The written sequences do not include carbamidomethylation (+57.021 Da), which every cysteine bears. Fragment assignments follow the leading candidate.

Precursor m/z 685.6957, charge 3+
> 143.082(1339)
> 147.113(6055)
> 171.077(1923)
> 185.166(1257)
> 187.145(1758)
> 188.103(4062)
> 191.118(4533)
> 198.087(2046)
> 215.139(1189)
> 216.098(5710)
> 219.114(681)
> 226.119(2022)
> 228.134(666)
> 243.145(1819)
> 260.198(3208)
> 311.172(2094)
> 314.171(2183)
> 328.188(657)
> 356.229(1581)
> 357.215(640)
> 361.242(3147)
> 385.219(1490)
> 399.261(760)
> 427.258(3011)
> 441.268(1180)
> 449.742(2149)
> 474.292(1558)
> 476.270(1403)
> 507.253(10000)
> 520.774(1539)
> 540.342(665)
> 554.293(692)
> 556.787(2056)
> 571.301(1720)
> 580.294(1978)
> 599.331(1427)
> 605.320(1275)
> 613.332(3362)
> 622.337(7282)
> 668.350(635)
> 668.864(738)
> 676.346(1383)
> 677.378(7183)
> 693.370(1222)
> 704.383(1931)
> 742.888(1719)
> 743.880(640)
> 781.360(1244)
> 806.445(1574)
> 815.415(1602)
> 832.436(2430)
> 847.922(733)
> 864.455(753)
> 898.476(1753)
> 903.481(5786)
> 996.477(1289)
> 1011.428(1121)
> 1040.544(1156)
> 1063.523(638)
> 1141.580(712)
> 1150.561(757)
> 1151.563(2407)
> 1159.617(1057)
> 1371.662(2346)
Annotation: 147.113 is y_1 +K; 260.198 is y_2 +L; 361.242 is y_3 +T; 476.270 is y_4 +D; 605.320 is y_5 +E; 704.383 is y_6 +V; 832.436 is y_7 +Q; 903.481 is y_8 +A; 1040.544 is y_9 +H; 520.774 is y_9 2+; 1141.580 is y_10 +T; 571.301 is y_10 2+; 1371.662 is y_12 +TE; 742.888 is y_13 2+ +I; 216.098 is b_2 +NT; 676.346 is b_12 2+; 847.922 is b_15 2+ +VED; 815.415 is y_7-NH3; 198.087 is b_2-H2O; 311.172 is b_3-H2O; 554.293 is b_5-NH3; 188.103 is a_2; 356.229 is LNK internal
Plausible peptides:
  NTLNKITETHAQVEDTLK - 0.99
Mods: none | Molecular formula: C87H147N25O32 | Monoisotopic mass: 2054.0644 Da | Matched intensity: 40% | Bonds covered: 13 of 17 | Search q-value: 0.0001 | Organism: Dreissena polymorpha | Neutral mass: 2054.065 Da

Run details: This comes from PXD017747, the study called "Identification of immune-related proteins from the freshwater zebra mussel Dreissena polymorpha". Organism of origin: Dreissena polymorpha. Cleavage enzyme: trypsin. Acquisition was done on Q Exactive HF.